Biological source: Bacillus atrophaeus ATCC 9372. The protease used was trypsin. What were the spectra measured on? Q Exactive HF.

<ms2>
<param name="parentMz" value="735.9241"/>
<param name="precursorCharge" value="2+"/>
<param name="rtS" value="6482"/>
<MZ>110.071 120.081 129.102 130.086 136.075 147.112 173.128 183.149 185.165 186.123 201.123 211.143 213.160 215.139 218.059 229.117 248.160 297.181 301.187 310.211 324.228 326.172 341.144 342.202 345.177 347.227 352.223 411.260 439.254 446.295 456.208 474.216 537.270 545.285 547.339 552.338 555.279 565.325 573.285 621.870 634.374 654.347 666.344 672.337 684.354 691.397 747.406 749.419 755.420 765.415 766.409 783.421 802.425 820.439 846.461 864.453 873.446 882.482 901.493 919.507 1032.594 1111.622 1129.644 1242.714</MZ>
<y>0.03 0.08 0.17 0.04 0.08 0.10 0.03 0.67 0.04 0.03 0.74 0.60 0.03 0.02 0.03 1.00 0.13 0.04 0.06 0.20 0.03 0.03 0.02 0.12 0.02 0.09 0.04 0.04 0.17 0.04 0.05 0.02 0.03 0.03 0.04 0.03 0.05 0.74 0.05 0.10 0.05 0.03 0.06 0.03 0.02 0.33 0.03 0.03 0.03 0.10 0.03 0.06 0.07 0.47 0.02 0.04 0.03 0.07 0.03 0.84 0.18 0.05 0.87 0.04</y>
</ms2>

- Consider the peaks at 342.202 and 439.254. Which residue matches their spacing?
  It works out to 97.052, which fits proline (P) (residue mass 97.053).

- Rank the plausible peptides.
  DILPIVEGSTVVTK (almost certain)

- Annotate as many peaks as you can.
  229.12,b2
1129.64,y11
919.51,y9
201.12,a2
565.33,y11++
183.15,internal-LP-CO
211.14,internal-LP
820.44,y8
691.40,y7
310.21,internal-PIV
1032.59,y10
129.10,y1-H2O
439.25,b4
248.16,y2
342.20,b3
147.11,y1
621.87,y12++
347.23,y3
802.43,y8-H2O
634.37,y6
446.30,y4
130.09,y1-NH3
547.34,y5
185.17,internal-IV-CO
411.26,a4
901.49,y9-H2O
213.16,internal-IV
552.34,b5
324.23,internal-ILP
345.18,internal-GSTV

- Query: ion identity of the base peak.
  The peak at m/z 229.117 is assigned to b2, which represents the first 2 residues (DI), charge 1+.

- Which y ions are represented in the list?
  y1, y2, y3, y4, y5, y6, y7, y8, y9, y10, y11 and y12.

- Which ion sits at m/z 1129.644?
  The ion at m/z 1129.644 is y11, corresponding to the last 11 residues (PIVEGSTVVTK), charge 1+.

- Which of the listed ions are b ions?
  b2, b3, b4 and b5.